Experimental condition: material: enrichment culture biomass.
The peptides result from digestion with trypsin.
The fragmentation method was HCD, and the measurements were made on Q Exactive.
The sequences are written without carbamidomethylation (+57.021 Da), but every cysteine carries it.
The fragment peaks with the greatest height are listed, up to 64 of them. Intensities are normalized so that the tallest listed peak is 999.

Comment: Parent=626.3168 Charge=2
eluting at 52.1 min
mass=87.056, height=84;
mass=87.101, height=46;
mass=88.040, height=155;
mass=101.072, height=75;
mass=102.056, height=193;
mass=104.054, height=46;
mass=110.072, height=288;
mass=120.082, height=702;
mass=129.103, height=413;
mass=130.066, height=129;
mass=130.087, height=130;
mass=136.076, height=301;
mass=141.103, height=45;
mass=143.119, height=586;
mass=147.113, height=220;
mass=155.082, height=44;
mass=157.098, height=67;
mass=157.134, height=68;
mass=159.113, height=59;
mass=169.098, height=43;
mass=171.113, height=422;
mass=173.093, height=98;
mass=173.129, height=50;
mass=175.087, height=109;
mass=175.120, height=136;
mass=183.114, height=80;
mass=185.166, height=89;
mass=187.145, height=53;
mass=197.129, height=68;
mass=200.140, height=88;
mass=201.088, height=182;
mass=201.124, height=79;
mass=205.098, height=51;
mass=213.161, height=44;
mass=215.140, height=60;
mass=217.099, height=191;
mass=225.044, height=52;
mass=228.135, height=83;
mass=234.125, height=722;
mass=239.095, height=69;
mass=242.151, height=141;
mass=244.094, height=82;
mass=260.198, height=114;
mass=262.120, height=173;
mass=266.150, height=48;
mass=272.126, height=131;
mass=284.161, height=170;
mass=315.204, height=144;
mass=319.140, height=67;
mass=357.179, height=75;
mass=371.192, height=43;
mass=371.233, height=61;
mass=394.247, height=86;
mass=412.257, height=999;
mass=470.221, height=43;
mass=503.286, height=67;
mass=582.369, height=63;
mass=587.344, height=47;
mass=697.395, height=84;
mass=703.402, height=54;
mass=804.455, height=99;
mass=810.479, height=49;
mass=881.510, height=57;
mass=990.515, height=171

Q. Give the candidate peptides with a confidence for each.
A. NFGETSLNEIK (0.99)

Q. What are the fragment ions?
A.
147.113: y1
260.198: y2
503.286: y4
703.402: y6
804.455: y7
990.515: y9
262.120: b2
319.140: b3
129.103: y1-H2O
130.087: y1-NH3
371.233: y3-H2O
87.056: a1
234.125: a2
357.179: int(LNE)
102.056: Imm-E
120.082: Imm-F
Probably co-isolated: AVAEALDGLPPAK [z=2] - b2 171.113, b3 242.151, y3 315.204, b4 371.192, y4 412.257, y7 697.395, y8 810.479, y9 881.510